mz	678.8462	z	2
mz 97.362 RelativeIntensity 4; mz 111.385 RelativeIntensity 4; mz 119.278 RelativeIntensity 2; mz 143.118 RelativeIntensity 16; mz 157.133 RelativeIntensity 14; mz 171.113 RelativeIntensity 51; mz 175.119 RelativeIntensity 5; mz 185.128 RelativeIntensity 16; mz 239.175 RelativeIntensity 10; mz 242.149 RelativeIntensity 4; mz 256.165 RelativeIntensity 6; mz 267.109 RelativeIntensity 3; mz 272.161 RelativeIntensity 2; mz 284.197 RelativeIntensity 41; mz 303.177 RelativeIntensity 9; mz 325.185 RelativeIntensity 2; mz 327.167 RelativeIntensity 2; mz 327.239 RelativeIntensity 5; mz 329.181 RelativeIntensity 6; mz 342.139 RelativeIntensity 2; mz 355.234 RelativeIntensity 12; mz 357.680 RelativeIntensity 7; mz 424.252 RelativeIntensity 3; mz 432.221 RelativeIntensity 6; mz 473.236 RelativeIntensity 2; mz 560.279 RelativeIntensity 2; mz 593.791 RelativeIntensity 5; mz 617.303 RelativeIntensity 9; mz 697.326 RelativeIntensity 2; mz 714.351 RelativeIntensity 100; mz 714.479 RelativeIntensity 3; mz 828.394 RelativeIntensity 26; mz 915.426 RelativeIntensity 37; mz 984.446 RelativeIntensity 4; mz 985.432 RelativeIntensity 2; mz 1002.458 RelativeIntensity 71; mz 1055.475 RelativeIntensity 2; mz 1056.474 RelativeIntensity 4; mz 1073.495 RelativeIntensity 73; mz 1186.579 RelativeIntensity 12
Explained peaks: a2 143.118, int. AI-28 157.133, b2 171.113, y1 175.119, int. AI 185.128, int. AIA 256.165, int. IAS 272.161, b3 284.197, y3 303.177, a4 327.239, b4 355.234, y7^2 357.680, b5-18 424.252, y4 432.221, y5 560.279, y12^2 593.791, y6 617.303, y7-17 697.326, y7 714.351, y8 828.394, y9 915.426, y10-18 984.446, y10-17 985.432, y10 1002.458, y11-18 1055.475, y11-17 1056.474, y11 1073.495, y12 1186.579
Possible identities:
1. VAIASSNPGQEGAR (99%)
Modified residues: none
Theoretical neutral mass: 1355.6793 Da
Precursor mass error: -1.1 ppm
Bonds covered: 11 of 13
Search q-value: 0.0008
Protein match: Uracil-xanthine permease (Pden_3917, A1B8Y9)
Position in protein: 100-113
Termini: one end was not made by the enzyme
Order not shown by the fragments: V1-A2, G12-A13

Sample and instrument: The origin of the sample is Paracoccus denitrificans SD1. The enzyme used for digestion was trypsin. Acquisition details: instrument Orbitrap Exploris 480, fragmentation HCD.